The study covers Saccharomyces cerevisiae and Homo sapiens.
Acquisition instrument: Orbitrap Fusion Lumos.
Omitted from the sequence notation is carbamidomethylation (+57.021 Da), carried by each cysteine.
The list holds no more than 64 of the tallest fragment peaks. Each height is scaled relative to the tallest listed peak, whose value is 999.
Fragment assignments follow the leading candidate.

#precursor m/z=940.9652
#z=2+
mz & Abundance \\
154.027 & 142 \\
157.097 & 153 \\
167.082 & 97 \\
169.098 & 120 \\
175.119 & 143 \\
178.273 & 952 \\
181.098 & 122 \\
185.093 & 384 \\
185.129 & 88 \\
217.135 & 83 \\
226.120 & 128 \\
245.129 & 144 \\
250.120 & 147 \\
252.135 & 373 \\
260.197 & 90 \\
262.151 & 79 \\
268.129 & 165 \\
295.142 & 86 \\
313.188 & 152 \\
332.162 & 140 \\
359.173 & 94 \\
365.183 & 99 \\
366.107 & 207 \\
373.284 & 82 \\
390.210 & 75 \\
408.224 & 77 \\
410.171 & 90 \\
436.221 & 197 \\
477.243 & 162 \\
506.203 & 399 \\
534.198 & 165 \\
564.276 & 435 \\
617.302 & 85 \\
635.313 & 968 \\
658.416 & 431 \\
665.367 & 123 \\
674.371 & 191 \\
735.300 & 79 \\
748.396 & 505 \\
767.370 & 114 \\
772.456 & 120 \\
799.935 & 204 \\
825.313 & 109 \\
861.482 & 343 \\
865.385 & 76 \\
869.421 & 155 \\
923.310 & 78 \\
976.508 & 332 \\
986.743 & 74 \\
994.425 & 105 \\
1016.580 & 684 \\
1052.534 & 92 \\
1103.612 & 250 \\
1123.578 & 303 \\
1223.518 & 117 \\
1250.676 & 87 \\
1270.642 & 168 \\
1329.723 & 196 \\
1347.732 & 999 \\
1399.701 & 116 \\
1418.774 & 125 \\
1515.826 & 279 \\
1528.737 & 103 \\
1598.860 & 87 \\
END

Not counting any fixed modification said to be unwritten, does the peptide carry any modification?
Yes; phosphorylation on T3.

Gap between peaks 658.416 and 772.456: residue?
The match is asparagine (N): gap 114.040, residue mass 114.043.

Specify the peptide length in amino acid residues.
17 residues in total.

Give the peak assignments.
260.197 = y2+ +IK, 373.284 = y3+ +L, 658.416 = y6+ +PTS, 772.456 = y7+ +N, 1016.580 = y9+ +PF, 1103.612 = y10+ +S, 1250.676 = y11+ +F, 1347.732 = y12+ +P, 674.371 = y12++, 1418.774 = y13+ +A, 1515.826 = y14+ +P, 185.093 = b2+ +SP, 366.107 = b3+ +T[+79.9663], 534.198 = b5+ +PA, 1223.518 = b11+, 1329.723 = y12-H2O+, 665.367 = y12-H2O++, 1598.860 = y15-H3PO4+, 799.935 = y15-H3PO4++, 167.082 = b2-H2O+, 268.129 = b3-H3PO4+, 365.183 = b4-H3PO4+, 436.221 = b5-H3PO4+, 767.370 = b8-H3PO4+, 157.097 = a2+, 506.203 = a5+, 169.098 = internal-PA, 217.135 = internal-PF-CO, 245.129 = internal-PF, 332.162 = internal-PFS, 359.173 = internal-PFN

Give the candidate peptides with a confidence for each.
SPT[+79.9663]PAPFSPFNPTSLIK
Assignment confidence: high
Not ruled out: S[+79.9663]PTPAPFSPFNPTSLIK (very low)
The fragments leave the site open.